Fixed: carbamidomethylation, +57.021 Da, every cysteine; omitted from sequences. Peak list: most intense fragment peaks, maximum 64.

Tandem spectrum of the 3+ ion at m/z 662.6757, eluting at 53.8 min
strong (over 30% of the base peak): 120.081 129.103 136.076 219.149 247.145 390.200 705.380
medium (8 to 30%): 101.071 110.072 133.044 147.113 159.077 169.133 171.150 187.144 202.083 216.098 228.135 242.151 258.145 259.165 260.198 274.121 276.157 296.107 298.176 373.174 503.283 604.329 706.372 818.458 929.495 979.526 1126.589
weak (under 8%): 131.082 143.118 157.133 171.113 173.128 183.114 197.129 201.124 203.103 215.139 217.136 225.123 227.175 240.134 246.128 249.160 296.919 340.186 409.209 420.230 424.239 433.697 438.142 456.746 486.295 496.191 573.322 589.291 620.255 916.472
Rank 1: FVICYNSGVQLTTINEK (prob. 0.99)
Chemical formula: C88H140N22O28S | Theoretical neutral mass: 1984.9928 Da | Bonds covered: 8 of 16 | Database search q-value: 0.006
Peak annotations:
120.08 → F immonium
219.15 → a2
390.20 → y3
129.10 → y1-18
136.08 → Y immonium
247.15 → b2
705.38 → y6
147.11 → y1
101.07 → Q immonium
604.33 → y5
258.15 → y2-18
373.17 → y3-17
187.14 → int. LT-28
818.46 → y7
274.12 → int. IC
228.14 → int. VQ
276.16 → y2
929.50 → y8-17
133.04 → C(cam) immonium
503.28 → y4
202.08 → int. NS
242.15 → int. QL
197.13 → int. LT-18
438.14 → int. CYN
203.10 → int. TT
215.14 → int. LT
246.13 → int. IC-28

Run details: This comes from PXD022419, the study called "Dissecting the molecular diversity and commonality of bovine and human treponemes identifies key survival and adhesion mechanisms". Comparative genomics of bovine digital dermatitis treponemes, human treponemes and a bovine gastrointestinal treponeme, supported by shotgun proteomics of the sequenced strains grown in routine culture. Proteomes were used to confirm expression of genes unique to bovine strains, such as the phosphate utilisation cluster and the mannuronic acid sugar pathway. Proteins were subjected to digestion with trypsin. Data acquired on Q Exactive.